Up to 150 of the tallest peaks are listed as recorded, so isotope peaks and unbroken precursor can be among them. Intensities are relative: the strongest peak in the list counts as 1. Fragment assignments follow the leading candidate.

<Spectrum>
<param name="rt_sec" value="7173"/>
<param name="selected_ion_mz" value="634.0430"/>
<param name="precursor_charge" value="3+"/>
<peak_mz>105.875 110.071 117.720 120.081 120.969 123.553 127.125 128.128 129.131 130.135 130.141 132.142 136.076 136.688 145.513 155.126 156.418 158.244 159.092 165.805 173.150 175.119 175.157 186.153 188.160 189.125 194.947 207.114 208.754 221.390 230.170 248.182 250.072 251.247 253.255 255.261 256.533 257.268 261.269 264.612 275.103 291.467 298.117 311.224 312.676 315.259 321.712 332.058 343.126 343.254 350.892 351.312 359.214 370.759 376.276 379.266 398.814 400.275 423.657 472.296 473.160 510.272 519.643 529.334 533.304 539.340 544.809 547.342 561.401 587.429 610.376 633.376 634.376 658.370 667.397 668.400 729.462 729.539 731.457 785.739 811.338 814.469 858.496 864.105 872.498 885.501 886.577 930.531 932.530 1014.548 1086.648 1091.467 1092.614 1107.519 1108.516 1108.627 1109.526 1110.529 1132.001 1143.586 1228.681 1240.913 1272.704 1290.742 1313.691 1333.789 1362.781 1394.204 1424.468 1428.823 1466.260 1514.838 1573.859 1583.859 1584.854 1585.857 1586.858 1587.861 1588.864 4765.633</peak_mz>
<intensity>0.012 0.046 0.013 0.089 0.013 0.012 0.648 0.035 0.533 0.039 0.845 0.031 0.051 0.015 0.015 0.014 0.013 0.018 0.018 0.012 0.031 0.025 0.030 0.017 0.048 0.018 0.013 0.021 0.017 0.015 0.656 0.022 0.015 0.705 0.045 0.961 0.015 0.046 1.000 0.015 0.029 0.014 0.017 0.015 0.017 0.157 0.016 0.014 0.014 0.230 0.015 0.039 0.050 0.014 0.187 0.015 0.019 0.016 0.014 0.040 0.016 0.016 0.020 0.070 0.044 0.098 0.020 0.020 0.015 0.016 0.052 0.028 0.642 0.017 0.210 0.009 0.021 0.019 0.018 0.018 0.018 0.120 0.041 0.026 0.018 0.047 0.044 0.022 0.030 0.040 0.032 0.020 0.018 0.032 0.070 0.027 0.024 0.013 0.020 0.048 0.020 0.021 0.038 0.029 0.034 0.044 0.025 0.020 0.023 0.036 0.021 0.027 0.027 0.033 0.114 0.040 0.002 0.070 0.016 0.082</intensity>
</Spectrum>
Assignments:
  376.276 y1 +K[TMT6plex]
  539.340 y2 +Y
  610.376 y3 +A
  667.397 y4 +G
  814.469 y5 +F
  885.501 y6 +A
  1014.548 y7 +E
  1143.586 y8 +E
  1313.691 y10 +GI
  587.429 b1 +[TMT6plex]-K[TMT6plex]
  379.266 b3(2+) +GI
  886.577 b4 +E
  1086.648 b6 +EA
  1290.742 b8 +FG
  370.759 b3-17(2+)
  729.539 a3
  120.081 imm F
  136.076 imm Y
  230.170 whole tag
  127.125 reporter ion
  128.128 reporter ion
  129.131 reporter ion
  130.135 reporter ion
  130.141 reporter ion
  668.400 y4 iso1
Best match: [TMT6plex]-K[TMT6plex]GIEEAFGAYK[TMT6plex] (confidence 99%)
Modified residues: a TMT 6/10/11-plex tag on the N-terminus, a TMT 6/10/11-plex tag on K1 and a TMT 6/10/11-plex tag on K11; Molecular formula: C80[13C]12H145N16[15N]3O23; Intensity explained: 39%; Bonds covered: 9 of 10; Order taken from the database: G2-I3

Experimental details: The sample analysed here came from Mytilus galloprovincialis. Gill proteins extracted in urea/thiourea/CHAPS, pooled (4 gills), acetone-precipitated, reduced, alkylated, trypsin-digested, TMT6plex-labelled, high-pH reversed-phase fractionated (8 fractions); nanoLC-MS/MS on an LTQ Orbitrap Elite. The protease here was trypsin. Measured on LTQ Orbitrap Elite.